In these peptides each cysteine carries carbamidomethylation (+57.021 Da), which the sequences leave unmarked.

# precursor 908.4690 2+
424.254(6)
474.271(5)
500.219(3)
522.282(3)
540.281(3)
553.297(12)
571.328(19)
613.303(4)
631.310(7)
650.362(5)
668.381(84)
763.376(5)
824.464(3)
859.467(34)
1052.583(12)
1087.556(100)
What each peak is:
ion	m/z
y4	474.271
y5 +P	571.328
y6 +P	668.381
y8 +GV	824.464
y10 +DL	1052.583
b5-H3PO4	424.254
b6-H3PO4	553.297
Best match: LGS[+79.9663]IAEIDLGVPPPVMK (prob. 90%)
PTMs: phosphorylation on S3
Formula: C79H135N18O26PS
Error: -1.0 ppm
Bonds covered: 5 of 16
Observed mass: 1814.923 Da

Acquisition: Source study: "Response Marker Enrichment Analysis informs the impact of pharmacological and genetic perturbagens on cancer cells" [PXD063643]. Species of origin: Homo sapiens. The sample: strain: MV4-11; material: acute myeloid leukaemia cell line cells; health: acute myeloid leukaemia; extract: phosphopeptide enrichment (TiO2). Protease: trypsin. Data were collected on Q Exactive.